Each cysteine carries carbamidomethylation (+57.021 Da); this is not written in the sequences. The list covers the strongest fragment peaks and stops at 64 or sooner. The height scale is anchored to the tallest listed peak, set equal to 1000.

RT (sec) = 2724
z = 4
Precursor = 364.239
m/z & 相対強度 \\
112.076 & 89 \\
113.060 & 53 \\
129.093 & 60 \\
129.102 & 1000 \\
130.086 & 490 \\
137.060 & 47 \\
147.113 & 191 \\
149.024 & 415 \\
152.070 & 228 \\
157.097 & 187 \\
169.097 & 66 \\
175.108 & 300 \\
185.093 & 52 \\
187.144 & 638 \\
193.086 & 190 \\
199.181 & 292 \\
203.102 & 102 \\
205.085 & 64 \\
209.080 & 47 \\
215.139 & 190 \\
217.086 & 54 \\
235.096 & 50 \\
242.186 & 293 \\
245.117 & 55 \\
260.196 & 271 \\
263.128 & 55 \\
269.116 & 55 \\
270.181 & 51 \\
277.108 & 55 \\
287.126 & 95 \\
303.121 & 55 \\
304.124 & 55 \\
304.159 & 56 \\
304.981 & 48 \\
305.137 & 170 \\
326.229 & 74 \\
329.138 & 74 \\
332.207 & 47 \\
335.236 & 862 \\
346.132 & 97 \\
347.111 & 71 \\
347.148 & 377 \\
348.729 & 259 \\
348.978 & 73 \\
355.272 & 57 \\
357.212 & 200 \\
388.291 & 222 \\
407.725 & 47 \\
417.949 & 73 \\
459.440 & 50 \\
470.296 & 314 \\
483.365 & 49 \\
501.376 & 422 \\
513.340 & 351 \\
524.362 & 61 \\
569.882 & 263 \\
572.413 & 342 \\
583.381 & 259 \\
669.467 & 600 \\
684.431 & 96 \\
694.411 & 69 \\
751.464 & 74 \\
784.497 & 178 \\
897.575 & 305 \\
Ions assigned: {"147.11": "y1", "260.20": "y2", "388.29": "y3", "501.38": "y4", "572.41": "y5", "669.47": "y6", "335.24": "y6++", "784.50": "y7", "897.58": "y8", "513.34": "y9++", "569.88": "y10++", "417.95": "y11+++", "203.10": "b2", "129.10": "y1-H2O", "130.09": "y1-NH3", "242.19": "y2-H2O", "483.37": "y4-H2O", "185.09": "b2-H2O", "270.18": "b5-H2O++", "175.11": "a2", "169.10": "int(PA)", "187.14": "int(TL-CO)", "215.14": "int(TL)", "355.27": "int(LIK)", "357.21": "int(KID)", "470.30": "int(IKID)"}
Peptide: TTLIKIDPALKIK
Chance of being right: 99%
Modified residues: none; Elemental formula: C68H124N16O18; Backbone bonds with an ion: 11 of 12; Source protein: Hepatocyte growth factor (HGF, P14210); Residues: 48-60; Order not fixed by the main ion series: none

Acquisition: The sample material stems from Homo sapiens. Enzyme: trypsin. Fragmentation | HCD.